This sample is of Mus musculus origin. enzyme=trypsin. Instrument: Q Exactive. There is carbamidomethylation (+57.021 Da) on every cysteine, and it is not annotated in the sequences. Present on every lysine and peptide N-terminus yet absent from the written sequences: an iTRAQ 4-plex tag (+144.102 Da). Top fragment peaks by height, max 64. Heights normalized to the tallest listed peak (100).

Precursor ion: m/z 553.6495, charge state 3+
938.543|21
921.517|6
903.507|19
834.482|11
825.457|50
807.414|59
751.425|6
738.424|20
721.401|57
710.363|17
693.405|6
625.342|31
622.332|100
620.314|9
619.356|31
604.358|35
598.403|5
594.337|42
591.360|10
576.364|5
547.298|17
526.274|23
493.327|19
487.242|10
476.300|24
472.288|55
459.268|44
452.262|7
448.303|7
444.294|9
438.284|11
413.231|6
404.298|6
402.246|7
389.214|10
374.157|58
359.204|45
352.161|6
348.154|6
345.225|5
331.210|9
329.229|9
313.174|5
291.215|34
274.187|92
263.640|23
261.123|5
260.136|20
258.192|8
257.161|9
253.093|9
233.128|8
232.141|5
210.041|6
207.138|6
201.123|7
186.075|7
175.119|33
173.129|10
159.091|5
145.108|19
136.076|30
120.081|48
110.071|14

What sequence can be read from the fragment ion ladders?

In neutral form, the 3+ precursor at m/z 553.6495 has a mass of 1657.927 Da.

From a start of water plus a proton (19.018), the y ions read from the C-terminal end:
y1 175.119: +156.101 = R
y2 274.187: +99.068 = V
y3 389.214: +115.027 = D
y4 526.274: +137.060 = H
y5 625.342: +99.068 = V
y6 738.424: +113.082 = L/I
y7 825.457: +87.033 = S
y8 938.543: +113.086 = L/I
The gap from the last y ion to the whole peptide (MH+) is 720.39, which corresponds to a stretch that the mass alone does not identify

b series, reading in from the N-terminus, initial value a proton (1.007):
b1 232.141: +231.134 = S with the terminal +144.10
b2 345.225: +113.084 = L/I
b3 402.246: +57.021 = G
b4 459.268: +57.022 = G
b5 622.332: +163.064 = Y
b6 721.401: +99.069 = V
b7 834.482: +113.081 = L/I
b8 921.517: +87.035 = S

The sequence assigned to this spectrum is SLGGYVLSLVHDVR, and its computed mass is 1657.927 Da. These steps cannot tell L from I.

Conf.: almost certain, 99%
Labelled peaks: 110.071 [imm H], 136.076 [imm Y], 145.108 [cleaved tag], 173.129 [internal-LS-CO], 175.119 [y1], 201.123 [internal-LS], 232.141 [b1], 253.093 [internal-HD], 257.161 [y2-NH3], 263.640 [y4++], 274.187 [y2], 313.174 [y5++], 345.225 [b2], 352.161 [internal-VHD], 389.214 [y3], 402.246 [b3], 413.231 [y7++], 459.268 [b4], 526.274 [y4], 594.337 [a5], 622.332 [b5], 625.342 [y5], 693.405 [a6], 721.401 [b6], 738.424 [y6], 825.457 [y7], 834.482 [b7], 903.507 [b8-H2O], 921.517 [b8], 938.543 [y8]